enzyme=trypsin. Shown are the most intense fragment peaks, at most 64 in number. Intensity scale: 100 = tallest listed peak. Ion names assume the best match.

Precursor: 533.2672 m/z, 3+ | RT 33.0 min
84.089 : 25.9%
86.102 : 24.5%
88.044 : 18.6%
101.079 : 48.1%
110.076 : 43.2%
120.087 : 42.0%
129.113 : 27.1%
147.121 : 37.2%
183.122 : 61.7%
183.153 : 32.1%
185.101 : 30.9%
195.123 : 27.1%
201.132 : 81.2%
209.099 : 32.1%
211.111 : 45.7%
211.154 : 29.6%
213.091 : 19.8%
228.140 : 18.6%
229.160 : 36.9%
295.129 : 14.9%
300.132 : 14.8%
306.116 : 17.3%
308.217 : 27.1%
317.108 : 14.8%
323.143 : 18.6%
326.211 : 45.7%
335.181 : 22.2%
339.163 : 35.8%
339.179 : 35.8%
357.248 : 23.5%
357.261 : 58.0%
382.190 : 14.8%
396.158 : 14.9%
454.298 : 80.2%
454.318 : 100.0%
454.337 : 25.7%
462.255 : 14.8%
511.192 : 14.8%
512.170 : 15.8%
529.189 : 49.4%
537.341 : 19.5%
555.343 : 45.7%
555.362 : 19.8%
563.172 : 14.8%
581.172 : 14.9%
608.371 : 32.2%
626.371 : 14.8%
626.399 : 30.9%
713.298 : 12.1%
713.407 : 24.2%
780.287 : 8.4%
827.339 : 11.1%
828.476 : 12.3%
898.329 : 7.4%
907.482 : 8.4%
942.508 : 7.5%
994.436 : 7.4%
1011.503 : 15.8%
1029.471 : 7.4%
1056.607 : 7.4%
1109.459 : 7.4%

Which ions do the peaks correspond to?
211.111 is b(2)-H2O, 317.108 is internal DSN, 339.163 is b(3)-H2O, 357.248 is y(3), 454.298 is y(4), 529.189 is internal PDSND, 537.341 is y(5)-H2O, 555.343 is y(5), 608.371 is y(6)-H2O, 626.399 is y(6), 713.407 is y(7), 828.476 is y(8), 942.508 is y(9), 1011.503 is y(10)-H2O

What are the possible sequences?
EVQPDSNDSATPPIK
How sure: high, 99%
Other candidates: none close

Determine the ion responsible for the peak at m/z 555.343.
m/z 555.343 is due to y(5), that is, the last 5 residues (TPPIK), charge 1+.

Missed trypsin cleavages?
None.